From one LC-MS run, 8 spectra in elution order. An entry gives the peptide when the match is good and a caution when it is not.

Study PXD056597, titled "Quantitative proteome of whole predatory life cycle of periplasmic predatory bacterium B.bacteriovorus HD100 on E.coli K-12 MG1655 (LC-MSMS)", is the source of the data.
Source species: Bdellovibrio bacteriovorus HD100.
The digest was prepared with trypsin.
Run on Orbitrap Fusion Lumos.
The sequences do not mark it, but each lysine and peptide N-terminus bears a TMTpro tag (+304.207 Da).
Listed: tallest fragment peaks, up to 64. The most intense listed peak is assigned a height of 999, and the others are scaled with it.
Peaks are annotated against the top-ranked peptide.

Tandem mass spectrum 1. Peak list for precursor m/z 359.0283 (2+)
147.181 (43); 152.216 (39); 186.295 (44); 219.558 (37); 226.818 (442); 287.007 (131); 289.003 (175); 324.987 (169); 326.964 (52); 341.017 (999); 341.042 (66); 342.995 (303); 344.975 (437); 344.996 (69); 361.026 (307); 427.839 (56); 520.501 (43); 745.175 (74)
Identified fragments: -
Proposed peptide: no peptide assigned

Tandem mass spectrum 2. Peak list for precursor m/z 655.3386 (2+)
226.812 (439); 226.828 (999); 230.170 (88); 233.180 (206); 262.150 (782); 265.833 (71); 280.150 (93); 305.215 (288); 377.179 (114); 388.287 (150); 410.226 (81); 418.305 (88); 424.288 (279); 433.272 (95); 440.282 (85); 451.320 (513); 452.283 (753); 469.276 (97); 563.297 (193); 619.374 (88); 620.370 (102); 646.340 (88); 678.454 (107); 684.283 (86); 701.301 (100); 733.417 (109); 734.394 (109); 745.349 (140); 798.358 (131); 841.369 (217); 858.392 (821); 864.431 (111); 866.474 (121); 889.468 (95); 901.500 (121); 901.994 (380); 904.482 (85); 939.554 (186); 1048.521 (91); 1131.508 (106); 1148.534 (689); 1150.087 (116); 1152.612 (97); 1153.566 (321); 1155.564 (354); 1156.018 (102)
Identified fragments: 262.150 y2; 305.215 tag ion; 377.179 y3; 424.288 a1; 452.283 b1; 646.340 precursor-H2O++; 733.417 b4; 841.369 y8-NH3; 858.392 y8; 1048.521 b7
Proposed peptide: FPPSAEDSR, toss-up

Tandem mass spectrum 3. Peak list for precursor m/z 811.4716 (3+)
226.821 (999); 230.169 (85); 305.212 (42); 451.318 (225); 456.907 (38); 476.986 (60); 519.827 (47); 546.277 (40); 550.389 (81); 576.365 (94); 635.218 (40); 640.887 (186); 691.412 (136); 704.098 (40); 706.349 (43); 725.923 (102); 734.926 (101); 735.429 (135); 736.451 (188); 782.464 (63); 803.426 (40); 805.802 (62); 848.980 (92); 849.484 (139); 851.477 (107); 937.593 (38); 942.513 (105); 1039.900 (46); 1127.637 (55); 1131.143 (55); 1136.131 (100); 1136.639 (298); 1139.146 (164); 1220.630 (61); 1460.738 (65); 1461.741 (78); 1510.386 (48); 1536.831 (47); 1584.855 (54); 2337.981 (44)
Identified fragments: 305.212 tag ion; 451.318 y1; 519.827 b4++; 550.389 y2; 576.365 b5++; 640.887 b6++; 691.412 b7++; 725.923 b8-H2O++; 734.926 b8++; 735.429 b8++ 13C; 736.451 y4; 782.464 b9-H2O++; 805.802 precursor-NH3+++; 848.980 b10++; 849.484 b10++ 13C; 851.477 y5; 937.593 b3
Proposed peptide: EKATLETSLDGEVK, near certain
Matched intensity: 41%
Species: Bdellovibrio bacteriovorus

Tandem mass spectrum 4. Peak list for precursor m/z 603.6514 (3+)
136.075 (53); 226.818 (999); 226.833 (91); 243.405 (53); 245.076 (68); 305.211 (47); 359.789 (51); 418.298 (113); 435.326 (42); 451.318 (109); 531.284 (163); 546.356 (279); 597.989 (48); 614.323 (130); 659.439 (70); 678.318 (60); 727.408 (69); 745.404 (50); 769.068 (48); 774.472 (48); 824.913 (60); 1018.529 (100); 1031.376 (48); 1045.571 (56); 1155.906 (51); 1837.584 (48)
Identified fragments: 305.211 tag ion; 418.298 b1; 531.284 y5; 546.356 b2; 614.323 y6-CH4SO; 659.439 b3; 678.318 y6; 727.408 y7-CH4SO; 774.472 b4; 1018.529 b6
Proposed peptide: LQIDEDLM[Oxidation]GELGR, near certain
Matched intensity: 36%
Species: Bdellovibrio bacteriovorus

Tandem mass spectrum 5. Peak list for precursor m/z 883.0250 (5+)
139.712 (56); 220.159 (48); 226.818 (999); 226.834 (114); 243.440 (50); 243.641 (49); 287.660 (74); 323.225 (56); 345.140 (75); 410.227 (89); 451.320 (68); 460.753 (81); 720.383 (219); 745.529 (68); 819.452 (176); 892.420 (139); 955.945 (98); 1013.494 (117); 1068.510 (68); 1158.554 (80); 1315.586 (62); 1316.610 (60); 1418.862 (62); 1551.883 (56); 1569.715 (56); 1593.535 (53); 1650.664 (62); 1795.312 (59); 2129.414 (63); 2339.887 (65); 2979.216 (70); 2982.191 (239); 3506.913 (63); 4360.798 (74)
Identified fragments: -
Proposed peptide: no peptide assigned

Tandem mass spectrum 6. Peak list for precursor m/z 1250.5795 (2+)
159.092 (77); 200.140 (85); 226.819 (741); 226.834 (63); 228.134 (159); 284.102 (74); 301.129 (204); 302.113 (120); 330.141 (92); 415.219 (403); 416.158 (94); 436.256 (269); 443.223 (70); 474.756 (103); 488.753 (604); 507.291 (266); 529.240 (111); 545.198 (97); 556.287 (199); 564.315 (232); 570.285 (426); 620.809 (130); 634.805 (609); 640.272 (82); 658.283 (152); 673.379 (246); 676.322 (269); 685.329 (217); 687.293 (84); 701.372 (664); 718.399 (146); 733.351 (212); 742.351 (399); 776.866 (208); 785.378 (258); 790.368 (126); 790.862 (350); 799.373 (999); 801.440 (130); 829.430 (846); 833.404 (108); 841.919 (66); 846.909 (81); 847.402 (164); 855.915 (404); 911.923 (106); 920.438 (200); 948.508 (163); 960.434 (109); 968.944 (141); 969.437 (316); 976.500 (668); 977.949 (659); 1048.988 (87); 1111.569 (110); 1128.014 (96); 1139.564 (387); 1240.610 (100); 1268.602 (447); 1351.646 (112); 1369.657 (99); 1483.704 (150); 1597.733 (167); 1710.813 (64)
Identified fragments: 159.092 imm(W); 228.134 y2-H2O; 301.129 internal WN; 302.113 internal DW; 330.141 internal TNN; 416.158 internal DWN; 436.256 b1; 443.223 internal TNNI; 507.291 b2; 529.240 y4-NH3; 545.198 internal EDWN; 564.315 b3; 673.379 a4; 676.322 b9-H2O++; 685.329 b9++; 701.372 b4; 733.351 b10-H2O++; 742.351 b10++; 790.368 b11-H2O++; 790.862 b11-NH3++; 799.373 b11++; 801.440 a5; 829.430 b5; 846.909 b12-H2O++; 847.402 b12-NH3++; 855.915 b12++; 911.923 b13-NH3++; 920.438 b13++; 948.508 a6; 969.437 b14-NH3++; 976.500 b6; 977.949 b14++; 1111.569 a7; 1128.014 b16++; 1139.564 b7; 1240.610 a8; 1268.602 b8; 1351.646 b9-H2O; 1369.657 b9; 1483.704 b10; 1597.733 b11; 1710.813 b12
Proposed peptide: MAGHQFYETNNIEDWNLN, near certain
Matched intensity: 69%
Species: Bdellovibrio bacteriovorus

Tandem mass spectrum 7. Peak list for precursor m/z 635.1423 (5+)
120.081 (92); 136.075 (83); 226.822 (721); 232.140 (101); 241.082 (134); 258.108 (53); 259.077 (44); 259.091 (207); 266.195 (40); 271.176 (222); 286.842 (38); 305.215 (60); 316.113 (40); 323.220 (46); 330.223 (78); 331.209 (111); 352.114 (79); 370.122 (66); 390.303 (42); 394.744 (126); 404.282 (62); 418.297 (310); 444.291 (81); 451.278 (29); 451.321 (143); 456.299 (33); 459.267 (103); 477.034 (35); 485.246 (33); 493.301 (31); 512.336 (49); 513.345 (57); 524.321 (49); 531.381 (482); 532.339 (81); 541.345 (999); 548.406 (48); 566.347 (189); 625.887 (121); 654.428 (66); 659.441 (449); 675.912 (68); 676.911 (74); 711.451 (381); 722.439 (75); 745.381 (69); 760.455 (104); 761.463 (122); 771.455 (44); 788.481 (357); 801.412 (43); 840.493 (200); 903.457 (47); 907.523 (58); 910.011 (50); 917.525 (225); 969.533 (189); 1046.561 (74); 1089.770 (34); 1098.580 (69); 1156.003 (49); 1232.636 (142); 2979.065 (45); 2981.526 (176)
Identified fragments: 120.081 imm(F); 136.075 imm(Y); 305.215 tag ion; 404.282 b1; 451.321 y1; 532.339 b2; 566.347 y2; 722.439 y4; 760.455 b4; 907.523 b5
Proposed peptide: VQLDFVEVNERPDLAQEYGVDK, very likely
Matched intensity: 11%
Species: Bdellovibrio bacteriovorus

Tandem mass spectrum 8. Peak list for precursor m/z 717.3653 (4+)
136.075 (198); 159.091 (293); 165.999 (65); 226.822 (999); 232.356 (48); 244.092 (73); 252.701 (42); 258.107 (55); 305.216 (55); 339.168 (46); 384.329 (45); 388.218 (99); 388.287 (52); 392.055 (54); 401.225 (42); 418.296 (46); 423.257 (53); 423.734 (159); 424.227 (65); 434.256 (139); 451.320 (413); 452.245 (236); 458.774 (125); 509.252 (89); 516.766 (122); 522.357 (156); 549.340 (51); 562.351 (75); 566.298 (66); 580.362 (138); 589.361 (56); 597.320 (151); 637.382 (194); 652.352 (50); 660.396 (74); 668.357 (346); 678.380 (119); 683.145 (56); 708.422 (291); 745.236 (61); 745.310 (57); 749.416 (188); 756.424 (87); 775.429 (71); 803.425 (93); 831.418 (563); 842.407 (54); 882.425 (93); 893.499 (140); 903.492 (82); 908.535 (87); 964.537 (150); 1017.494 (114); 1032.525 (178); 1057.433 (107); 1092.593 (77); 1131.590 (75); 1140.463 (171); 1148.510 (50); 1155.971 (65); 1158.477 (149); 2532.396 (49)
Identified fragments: -
Proposed peptide: unidentified
Some peaks fit a peptide that may have been co-isolated: NAVADAGEVISLADAK/3 at m/z 718.07, with 451.320 y1; 522.357 y2; 589.361 b3; 637.382 y3; 660.396 b4; 708.422 y4; 775.429 b5; 903.492 b7; 908.535 y6; 1032.525 b8; 1131.590 b9